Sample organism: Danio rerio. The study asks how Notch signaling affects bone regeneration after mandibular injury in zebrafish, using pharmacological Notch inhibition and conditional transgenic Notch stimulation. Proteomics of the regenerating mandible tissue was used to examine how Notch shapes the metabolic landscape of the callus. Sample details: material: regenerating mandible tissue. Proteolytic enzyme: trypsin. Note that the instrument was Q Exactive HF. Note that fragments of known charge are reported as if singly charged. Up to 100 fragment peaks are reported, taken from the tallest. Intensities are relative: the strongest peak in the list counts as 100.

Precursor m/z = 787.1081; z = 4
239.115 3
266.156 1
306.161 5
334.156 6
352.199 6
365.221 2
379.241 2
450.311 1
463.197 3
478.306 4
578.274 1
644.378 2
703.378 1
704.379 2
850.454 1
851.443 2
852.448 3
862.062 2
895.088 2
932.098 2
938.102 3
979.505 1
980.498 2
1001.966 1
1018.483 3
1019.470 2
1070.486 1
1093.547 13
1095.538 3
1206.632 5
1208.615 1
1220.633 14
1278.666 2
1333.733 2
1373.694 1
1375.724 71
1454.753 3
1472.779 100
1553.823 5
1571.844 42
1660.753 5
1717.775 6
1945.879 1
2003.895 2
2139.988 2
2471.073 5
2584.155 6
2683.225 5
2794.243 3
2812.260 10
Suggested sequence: FWEVISDEHGID(cam)PTGSYHGDSDLQLDR
Chance of being right: 0.15
Competing matches: FWEVISDEH(cam)GIDPTGSYHGDSDLQLDR (prob. 0.10); another sequence or form (prob. 0.75)
Positional isomers that this scan does not fully resolve.
Precursor neutral mass: 3144.403 Da
Fragment assignments (first sequence): y25 = 2812.260, b2 = 334.156, y23 = 2584.155, a2 = 306.161, y22 = 2471.073, y24 = 2683.225, y15 = 1660.753, y25-18 = 2794.243, y25^3+ = 938.102, y9 = 1018.483, b3 = 463.197, y23^3+ = 862.062, y24^3+ = 895.088, y19 = 2139.988, y5 = 644.378, y18^2+ = 1001.966, y10^2+ = 578.274, y19^2+ = 1070.486, y17 = 1945.879